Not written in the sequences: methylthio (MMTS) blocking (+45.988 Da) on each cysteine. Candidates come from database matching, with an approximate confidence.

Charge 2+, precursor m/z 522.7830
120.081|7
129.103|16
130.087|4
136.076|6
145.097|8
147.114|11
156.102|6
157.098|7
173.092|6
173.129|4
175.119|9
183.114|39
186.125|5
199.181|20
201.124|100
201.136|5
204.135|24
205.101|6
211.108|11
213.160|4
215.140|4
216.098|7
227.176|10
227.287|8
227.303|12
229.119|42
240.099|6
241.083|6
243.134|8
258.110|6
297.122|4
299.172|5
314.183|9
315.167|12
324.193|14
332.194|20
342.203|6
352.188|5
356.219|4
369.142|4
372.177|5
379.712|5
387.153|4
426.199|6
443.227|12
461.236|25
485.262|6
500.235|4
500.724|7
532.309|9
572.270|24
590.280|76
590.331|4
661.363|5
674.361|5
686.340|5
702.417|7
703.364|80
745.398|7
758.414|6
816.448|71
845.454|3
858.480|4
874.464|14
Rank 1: EVLLEEQGK
Match confidence: secure
Molecular formula: C45H77N11O17
Monoisotopic mass: 1043.5499 Da
Intensity explained: 74%
Backbone bonds with an ion: 7 of 8
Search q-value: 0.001
Neutral mass: 1043.551 Da
Order not fixed by the main ion series: E1-V2
Marked peaks:
120.081|7 = ?
129.103|16 = y1-H2O
130.087|4 = y1-NH3
136.076|6 = ?
145.097|8 = ?
147.114|11 = y1
156.102|6 = ?
157.098|7 = ?
173.092|6 = ?
173.129|4 = ?
175.119|9 = ?
183.114|39 = ?
186.125|5 = y2-H2O
199.181|20 = LL-CO internal
201.124|100 = a2
201.136|5 = ?
204.135|24 = y2
205.101|6 = ?
211.108|11 = b2-H2O
213.160|4 = VL internal
215.140|4 = LE-CO internal
216.098|7 = ?
227.176|10 = LL internal
227.287|8 = ?
227.303|12 = ?
229.119|42 = b2
240.099|6 = EQ-H2O internal
241.083|6 = ?
243.134|8 = LE internal
258.110|6 = EQ internal
297.122|4 = ?
299.172|5 = ?
314.183|9 = y3-H2O
315.167|12 = y3-NH3
324.193|14 = b3-H2O
332.194|20 = y3
342.203|6 = b3
352.188|5 = y6++
356.219|4 = LLE internal
369.142|4 = EEQ-H2O internal
372.177|5 = LEE internal
379.712|5 = ?
387.153|4 = EEQ internal
426.199|6 = ?
443.227|12 = y4-H2O
461.236|25 = y4
485.262|6 = LLEE internal
500.235|4 = LEEQ internal
500.724|7 = ?
532.309|9 = ?
572.270|24 = y5-H2O
590.280|76 = y5
590.331|4 = ?
661.363|5 = ?
674.361|5 = ?
686.340|5 = y6-NH3
702.417|7 = ?
703.364|80 = y6
745.398|7 = ?
758.414|6 = ?
816.448|71 = y7
845.454|3 = ?
858.480|4 = ?
874.464|14 = ?

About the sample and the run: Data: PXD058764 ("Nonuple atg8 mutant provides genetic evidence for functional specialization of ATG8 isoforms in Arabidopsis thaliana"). The sample was taken from Arabidopsis thaliana. Recorded for this sample: strain: Col-0; material: seedlings, 7-day-old; extract: streptavidin pull-down of biotinylated proteins, on-bead trypsin digest. The digestion used trypsin. Instrument and fragmentation method: Orbitrap Exploris 480, HCD.